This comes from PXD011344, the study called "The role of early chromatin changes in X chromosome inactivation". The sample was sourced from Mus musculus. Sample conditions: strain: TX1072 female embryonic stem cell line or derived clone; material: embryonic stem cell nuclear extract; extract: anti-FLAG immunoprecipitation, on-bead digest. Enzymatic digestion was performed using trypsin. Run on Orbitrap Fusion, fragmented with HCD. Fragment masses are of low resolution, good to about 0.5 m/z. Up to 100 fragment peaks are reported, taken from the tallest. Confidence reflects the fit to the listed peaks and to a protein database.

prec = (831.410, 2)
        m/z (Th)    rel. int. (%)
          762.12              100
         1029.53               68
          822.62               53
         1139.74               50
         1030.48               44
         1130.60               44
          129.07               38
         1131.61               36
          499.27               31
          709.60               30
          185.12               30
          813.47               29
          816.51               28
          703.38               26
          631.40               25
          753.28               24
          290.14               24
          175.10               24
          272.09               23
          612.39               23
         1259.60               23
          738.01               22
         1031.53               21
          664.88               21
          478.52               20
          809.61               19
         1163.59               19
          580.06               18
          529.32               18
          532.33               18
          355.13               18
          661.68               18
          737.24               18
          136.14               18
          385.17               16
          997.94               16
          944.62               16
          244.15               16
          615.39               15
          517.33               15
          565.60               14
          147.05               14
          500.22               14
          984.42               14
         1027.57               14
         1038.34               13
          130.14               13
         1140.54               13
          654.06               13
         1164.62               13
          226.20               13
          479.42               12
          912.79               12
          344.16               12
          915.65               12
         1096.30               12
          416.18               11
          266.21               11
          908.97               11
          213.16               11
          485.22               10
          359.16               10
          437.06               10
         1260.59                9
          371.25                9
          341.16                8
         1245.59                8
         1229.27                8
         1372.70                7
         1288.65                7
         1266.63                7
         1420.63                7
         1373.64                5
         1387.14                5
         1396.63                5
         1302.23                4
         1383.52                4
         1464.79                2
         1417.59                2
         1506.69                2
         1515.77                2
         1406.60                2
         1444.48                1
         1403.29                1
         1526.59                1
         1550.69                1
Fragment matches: 147.05 y1 +K | 631.40 y5 | 1029.53 y8 +PWD | 1130.60 y9 +T | 1259.60 y10 +E | 290.14 b3 +TST | 1515.77 b13 | 129.07 y1-H2O | 244.15 y2-H2O | 359.16 y3-NH3 | 272.09 b3-H2O | 385.17 b4-H2O | 615.39 b6-H2O | 532.33 y4 or b5 | 822.62 parent-H2O^2 | 1030.48 y8 M+1 | 1131.61 y9 M+1 | 1260.59 y10 M+1
First choice: TSTLETPWDVRNDK
Certainty: 0.99
PTMs: none
Formula: C71H112N20O26
Monoisotopic mass: 1660.8057 Da
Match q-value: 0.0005
Source protein: Serum response factor-binding protein 1 (Srfbp1, Q9CZ91)
Location: 329-342
Order not shown by the fragments: T1-T3, P7-D9, V10-D13